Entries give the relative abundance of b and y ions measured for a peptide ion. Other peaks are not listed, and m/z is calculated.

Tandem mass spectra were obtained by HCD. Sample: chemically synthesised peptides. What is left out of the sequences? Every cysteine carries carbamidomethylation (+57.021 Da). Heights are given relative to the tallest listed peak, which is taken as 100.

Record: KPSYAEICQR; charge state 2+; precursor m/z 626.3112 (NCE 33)
175.1190 43 y(1)
226.1550 24 b(2)
303.1775 1 y(2)
313.1870 3 b(3)
463.2082 8 y(3)
562.2637 19 y(9)^2+
576.2922 15 y(4)
676.3301 3 b(6)
705.3348 20 y(5)
776.3719 32 y(6)
789.4141 2 b(7)
939.4353 33 y(7)
949.4448 5 b(8)
1026.4673 67 y(8)
1123.5200 100 y(9)

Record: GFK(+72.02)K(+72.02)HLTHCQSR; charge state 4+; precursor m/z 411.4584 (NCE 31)
175.1190 100 y(1)
205.0972 55 b(2)
262.1510 44 y(2)
346.8348 5 y(8)^3+
365.1978 5 b(8)^3+
371.6978 30 b(5)^2+
390.2096 72 y(3)
405.2133 21 b(3)
418.5414 7 b(9)^3+
461.2276 10 b(10)^3+
529.2683 35 y(11)^3+
547.2931 17 b(8)^2+
719.8646 2 y(10)^2+
734.8537 2 b(11)^2+
742.3882 5 b(5)
855.4723 5 b(6)
956.5200 7 b(7)

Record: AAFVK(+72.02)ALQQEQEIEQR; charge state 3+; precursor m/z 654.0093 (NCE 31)
143.0815 33 b(2)
175.1190 36 y(1)
216.6137 1 y(3)^2+
273.1557 11 y(4)^2+
290.1499 57 b(3)
295.1708 2 b(5)^2+
303.1775 64 y(2)
330.6894 3 b(6)^2+
387.2314 2 b(7)^2+
389.2183 31 b(4)
401.7063 4 y(6)^2+
432.2201 85 y(3)
451.2607 1 b(8)^2+
515.2900 3 b(9)^2+
545.3042 70 y(4)
579.8113 3 b(10)^2+
589.3344 32 b(5)
594.2862 9 y(9)^2+
650.8282 3 y(10)^2+
660.3715 41 b(6)
674.3468 85 y(5)
708.3619 1 b(12)^2+
773.4556 17 b(7)
786.4048 13 y(12)^2+
802.4053 100 y(6)
901.5142 9 b(8)
931.4479 49 y(7)
1029.5728 5 b(9)
1059.5065 29 y(8)
1158.6154 3 b(10)
1187.5651 6 y(9)
1300.6492 8 y(10)
1371.6863 4 y(11)

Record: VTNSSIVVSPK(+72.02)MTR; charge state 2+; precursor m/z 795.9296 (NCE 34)
175.1190 15 y(1)
201.1234 14 b(2)
276.1666 2 y(2)
315.1663 5 b(3)
402.1983 4 b(4)
489.2303 5 b(5)
602.3144 3 b(6)
704.3760 24 y(5)
791.4080 61 y(6)
890.4764 68 y(7)
989.5448 100 y(8)
1102.6289 38 y(9)
1189.6609 24 y(10)
1276.6930 14 y(11)
1390.7358 9 y(12)

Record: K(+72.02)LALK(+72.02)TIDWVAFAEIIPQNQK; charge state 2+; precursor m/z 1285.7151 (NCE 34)
147.1128 3 y(1)
275.1714 2 y(2)
314.2074 15 b(2)
385.2445 46 b(3)
389.2143 13 y(3)
498.3286 8 b(4)
614.3256 100 y(5)
698.4447 5 b(5)
727.4097 8 y(6)
840.4938 3 y(7)
969.5364 4 y(8)
1027.5823 2 b(17)^2+
1027.6034 2 b(8)
1040.5735 4 y(9)
1187.6418 3 y(10)
1258.6790 4 y(11)

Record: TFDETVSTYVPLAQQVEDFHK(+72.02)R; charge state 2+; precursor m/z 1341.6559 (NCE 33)
175.1190 8 y(1)
249.1234 5 b(2)
364.1503 10 b(3)
493.1929 8 b(4)
512.2939 5 y(3)
594.2406 4 b(5)
659.3624 31 y(4)
693.3090 6 b(6)
774.3893 5 y(5)
903.4319 7 y(6)
1002.5003 6 y(7)
1130.5588 6 y(8)
1258.6174 5 y(9)
1329.6545 10 y(10)
1539.7914 100 y(12)
1638.8599 16 y(13)
1801.9232 9 y(14)
1902.9708 4 y(15)
1990.0028 5 y(16)

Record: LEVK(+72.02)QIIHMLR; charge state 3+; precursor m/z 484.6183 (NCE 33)
175.1190 39 y(1)
243.1339 59 b(2)
278.6548 19 y(4)^2+
288.2030 18 y(2)
419.2435 47 y(3)
555.8262 65 y(8)^2+
556.3024 88 y(4)
605.3605 22 y(9)^2+
669.3865 83 y(5)
670.3770 38 b(5)
782.4705 74 y(6)
783.4611 21 b(6)
910.5291 100 y(7)
1110.6453 25 y(8)

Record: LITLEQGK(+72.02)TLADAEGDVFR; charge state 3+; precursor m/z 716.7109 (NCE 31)
175.1190 41 y(1)
227.1754 42 b(2)
322.1874 21 y(2)
328.2231 23 b(3)
421.2558 32 y(3)
441.3072 6 b(4)
478.2766 9 b(8)^2+
490.2276 10 y(9)^2+
528.8004 1 b(9)^2+
536.2827 12 y(4)
570.3497 14 b(5)
593.3042 78 y(5)
697.3515 1 y(12)^2+
698.4083 22 b(6)
722.3468 59 y(6)
755.4298 12 b(7)
793.3839 69 y(7)
864.4385 2 b(16)^2+
908.4108 100 y(8)
955.5459 10 b(8)
979.4479 90 y(9)
987.5070 1 b(18)^2+
1056.5935 5 b(9)
1092.5320 19 y(10)
1193.5797 21 y(11)
1450.7173 6 y(13)